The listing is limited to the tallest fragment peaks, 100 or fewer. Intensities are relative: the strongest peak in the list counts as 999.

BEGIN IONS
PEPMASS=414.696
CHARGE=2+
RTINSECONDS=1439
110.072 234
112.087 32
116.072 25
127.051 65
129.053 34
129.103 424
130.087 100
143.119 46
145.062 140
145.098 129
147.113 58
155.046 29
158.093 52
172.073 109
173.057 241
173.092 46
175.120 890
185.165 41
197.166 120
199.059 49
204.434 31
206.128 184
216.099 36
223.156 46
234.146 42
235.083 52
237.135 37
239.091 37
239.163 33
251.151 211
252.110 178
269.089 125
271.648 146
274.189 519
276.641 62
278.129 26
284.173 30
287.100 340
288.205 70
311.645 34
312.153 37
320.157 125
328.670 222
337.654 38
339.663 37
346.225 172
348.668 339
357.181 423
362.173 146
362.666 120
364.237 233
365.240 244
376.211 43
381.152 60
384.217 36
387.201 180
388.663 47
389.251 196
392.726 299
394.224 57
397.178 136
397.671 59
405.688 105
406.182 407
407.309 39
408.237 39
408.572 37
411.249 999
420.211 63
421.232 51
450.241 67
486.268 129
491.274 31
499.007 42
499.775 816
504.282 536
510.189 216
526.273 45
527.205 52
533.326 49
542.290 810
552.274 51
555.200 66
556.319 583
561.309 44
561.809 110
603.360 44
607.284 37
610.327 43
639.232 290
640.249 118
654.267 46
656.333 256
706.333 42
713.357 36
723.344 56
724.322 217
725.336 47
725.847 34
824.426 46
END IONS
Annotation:
175.120	y1
274.189	y2
411.249	y3
542.290	y4
271.648	y4(2+)
656.333	y5
328.670	y5(2+)
713.357	y6
357.181	y6(2+)
173.057	b2
287.100	b3
555.200	b5
654.267	b6
158.093	y1-NH3
394.224	y3-NH3
320.157	y5-NH3(2+)
348.668	y6-NH3(2+)
155.046	b2-H2O
269.089	b3-H2O
145.062	a2
527.205	a5
405.688	precursor-H2O(2+)
406.182	precursor-NH3(2+)
172.073	internal GN
237.135	internal HV
110.072	imm. H
112.087	imm. R-NH3
Peptide: DGNMHVR
Estimated probability: 0.99
Formula: C32H53N13O11S
Calculated monoisotopic mass: 827.3708 Da
Cleavages seen: 6 of 6
Species: Homo sapiens
Measured neutral mass: 827.377 Da

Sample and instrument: Sample: Homo sapiens. Fragmentation method: HCD.